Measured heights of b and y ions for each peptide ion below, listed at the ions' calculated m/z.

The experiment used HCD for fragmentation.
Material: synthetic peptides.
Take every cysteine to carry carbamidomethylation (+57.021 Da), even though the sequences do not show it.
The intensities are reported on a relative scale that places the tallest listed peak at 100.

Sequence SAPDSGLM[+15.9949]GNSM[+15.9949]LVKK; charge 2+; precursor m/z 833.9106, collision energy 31
147.113 7 y1+
159.076 3 b2+
275.208 18 y2+
371.156 1 b4+
374.276 5 y3+
487.360 3 y4+
605.320 3 y11++
628.294 2 b7+
648.836 17 y12++
706.350 1 y13++
721.428 3 y6+
754.876 100 y14++
775.329 3 b8+
790.395 6 y15++
835.471 1 y7+
892.492 16 y8+
1039.527 11 y9+
1152.612 3 y10+
1209.633 7 y11+
1296.665 4 y12+
1411.692 3 y13+

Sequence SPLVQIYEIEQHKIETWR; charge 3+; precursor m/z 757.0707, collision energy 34
175.119 52 y1+
185.092 54 b2+
298.176 100 b3+
361.198 10 y2+
397.245 24 b4+
462.246 16 y3+
485.267 9 y7++
525.303 10 b5+
591.289 31 y4+
670.359 19 y10++
704.373 54 y5+
734.881 13 y11++
816.412 59 y12++
832.468 43 y6+
872.954 23 y13++
936.984 25 y14++
969.526 54 y7+
986.518 28 y15++
1043.577 25 b9+
1097.585 29 y8+
1172.620 10 b10+
1226.628 40 y9+
1339.712 16 y10+
1468.754 14 y11+
1631.818 23 y12+

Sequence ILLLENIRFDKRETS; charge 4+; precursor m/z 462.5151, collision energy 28
227.175 33 b2+
310.672 4 y5++
340.259 2 b3+
465.572 3 y11+++
503.267 20 y12+++
519.770 2 y8++
540.962 42 y13+++
576.312 4 y9++
578.656 11 y14+++
620.336 9 y5+
633.333 21 y10++
697.855 100 y11++
754.397 97 y12++
810.939 13 y13++

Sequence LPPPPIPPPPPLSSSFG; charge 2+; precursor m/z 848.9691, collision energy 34
211.144 9 b2+
223.108 15 y2+
308.197 13 b3+
310.140 3 y3+
405.250 100 b4+
502.302 48 b5+
615.386 36 b6+
694.341 2 y7+
712.439 6 b7+
791.393 8 y8+
809.492 7 b8+
888.446 14 y9+
906.545 11 b9+
985.499 8 y10+
1003.598 6 b10+
1082.552 9 y11+
1213.734 5 b12+
1300.766 1 b13+
1387.798 1 b14+
1474.830 2 b15+

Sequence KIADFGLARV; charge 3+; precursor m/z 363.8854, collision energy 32
118.086 1 y1+
229.658 2 y4++
242.186 2 b2+
258.169 1 y5++
274.187 7 y2+
313.223 6 b3+
345.224 100 y3+
428.250 48 b4+
458.309 39 y4+
515.330 50 y5+
575.319 4 b5+
632.340 7 b6+
662.398 2 y6+

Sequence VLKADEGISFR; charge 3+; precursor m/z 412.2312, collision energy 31
175.119 21 y1+
205.113 4 y3++
213.160 4 b2+
322.187 12 y2+
409.219 100 y3+
511.767 20 y9++
522.303 12 y4+
527.319 4 b5+
568.309 10 y10++
579.325 18 y5+
708.367 6 y6+
713.383 13 b7+
823.394 7 y7+
894.432 19 y8+

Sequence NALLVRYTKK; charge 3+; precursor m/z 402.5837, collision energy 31
147.113 24 y1+
186.087 12 b2+
275.208 4 y2+
299.171 4 b3+
348.214 7 y5++
376.255 1 y3+
397.748 34 y6++
454.290 100 y7++
510.832 43 y8++
539.319 4 y4+
546.350 20 y9++
695.420 2 y5+
794.488 7 y6+
907.572 3 y7+

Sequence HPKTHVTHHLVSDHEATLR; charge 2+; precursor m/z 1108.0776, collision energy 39
175.119 20 y1+
235.119 38 b2+
288.203 3 y2+
363.214 3 b3+
389.251 5 y3+
460.288 21 y4+
464.262 7 b4+
589.330 6 y5+
601.320 4 b5+
700.389 4 b6+
726.389 100 y6+
801.437 4 b7+
841.416 8 y7+
876.450 5 y15++
926.974 7 y16++
928.448 18 y8+
938.495 5 b8+
991.022 6 y17++
1027.517 18 y9+
1039.548 10 y18++
1140.601 20 y10+
1277.660 30 y11+
1414.719 14 y12+
1515.766 18 y13+
1614.835 6 y14+
1751.894 3 y15+
1852.941 4 y16+